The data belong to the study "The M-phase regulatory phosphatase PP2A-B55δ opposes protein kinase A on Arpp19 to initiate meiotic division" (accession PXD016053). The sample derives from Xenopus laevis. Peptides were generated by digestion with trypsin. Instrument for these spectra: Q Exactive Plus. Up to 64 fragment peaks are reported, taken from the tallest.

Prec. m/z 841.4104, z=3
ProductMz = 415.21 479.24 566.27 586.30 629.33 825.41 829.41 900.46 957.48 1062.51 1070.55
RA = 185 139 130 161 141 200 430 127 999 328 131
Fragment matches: b9 2+ 415.21, b11 2+ 479.24, b13 2+ 586.30, b7 629.33, b9 829.41, b10 900.46, b11 957.48, b12 1070.55
Match: RATAASAAEAGITSTTGDDSDEALLK [fairly high]
Mods: none; Formula: C102H172N30O44; Calculated monoisotopic mass: 2521.2144 Da; Error: -2.0 ppm; Order not fixed by the main ion series: R1-A7, A8-E9, S14-K26